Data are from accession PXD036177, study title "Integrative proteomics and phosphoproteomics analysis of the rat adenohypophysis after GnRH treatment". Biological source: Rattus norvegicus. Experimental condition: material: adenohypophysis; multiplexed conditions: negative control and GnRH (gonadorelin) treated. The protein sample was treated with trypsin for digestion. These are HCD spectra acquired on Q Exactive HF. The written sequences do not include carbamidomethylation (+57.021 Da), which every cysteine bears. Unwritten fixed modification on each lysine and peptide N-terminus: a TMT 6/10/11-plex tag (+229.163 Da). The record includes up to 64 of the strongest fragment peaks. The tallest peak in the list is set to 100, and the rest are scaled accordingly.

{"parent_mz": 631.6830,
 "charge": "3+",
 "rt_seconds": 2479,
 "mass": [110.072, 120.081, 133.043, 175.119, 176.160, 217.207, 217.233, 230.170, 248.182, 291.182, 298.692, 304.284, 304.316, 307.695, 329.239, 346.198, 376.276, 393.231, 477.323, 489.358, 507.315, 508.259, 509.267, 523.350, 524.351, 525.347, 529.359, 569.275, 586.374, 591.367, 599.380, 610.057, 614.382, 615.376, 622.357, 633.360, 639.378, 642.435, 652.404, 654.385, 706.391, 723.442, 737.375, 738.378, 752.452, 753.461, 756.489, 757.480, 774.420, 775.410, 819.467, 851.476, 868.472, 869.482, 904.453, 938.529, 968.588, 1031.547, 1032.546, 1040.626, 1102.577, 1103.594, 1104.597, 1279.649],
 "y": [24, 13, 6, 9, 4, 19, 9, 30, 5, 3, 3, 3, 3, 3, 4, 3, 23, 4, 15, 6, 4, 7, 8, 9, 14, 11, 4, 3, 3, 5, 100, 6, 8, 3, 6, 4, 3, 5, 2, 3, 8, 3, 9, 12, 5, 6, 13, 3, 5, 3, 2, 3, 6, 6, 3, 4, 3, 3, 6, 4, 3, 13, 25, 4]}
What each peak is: 110.072 (immonium H), 120.081 (immonium F), 133.043 (immonium C(cam)), 230.170 (intact tag), 298.692 (y3-H2O++), 307.695 (y3++), 329.239 (b1+), 376.276 (y1+), 477.323 (y2+), 529.359 (b3+), 569.275 (y7++), 614.382 (y3+), 642.435 (b4+), 756.489 (b5+), 774.420 (y4+), 1102.577 (b8-NH3+), 1279.649 (b9+)
Proposed sequence: VLSLNFSECHTK
Reliability: 99%
Elemental formula: C78[13C]8H139N19[15N]2O24S
Theoretical neutral mass: 1892.0232 Da
Cleavages seen: 8 of 11
Source protein: G3BP stress granule assembly factor 2 (G3bp2, A0ABK0L449)
Location: 82-93
Organism: Rattus norvegicus
Observed mass: 1892.027 Da